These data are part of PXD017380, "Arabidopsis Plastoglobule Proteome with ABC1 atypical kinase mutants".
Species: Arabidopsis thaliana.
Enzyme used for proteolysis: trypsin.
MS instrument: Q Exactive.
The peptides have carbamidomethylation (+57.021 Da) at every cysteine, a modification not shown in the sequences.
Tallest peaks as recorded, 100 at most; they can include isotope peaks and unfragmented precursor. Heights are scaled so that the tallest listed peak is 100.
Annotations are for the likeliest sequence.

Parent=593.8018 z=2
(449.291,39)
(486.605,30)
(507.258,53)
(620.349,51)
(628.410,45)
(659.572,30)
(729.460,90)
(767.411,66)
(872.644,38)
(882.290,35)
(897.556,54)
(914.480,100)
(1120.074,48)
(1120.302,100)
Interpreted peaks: y4 (507.258) | y5 (620.349) | y6 (767.411) | y7 (914.480)
Candidate sequences:
1. GSQFFICTVK, probability 90%
Chemical formula: C54H83N13O15S
Share of listed intensity explained: 35%
Cleavages seen: 4 of 9
Observed mass: 1185.589 Da
Order not shown by the fragments: G1-Q3, C7-K10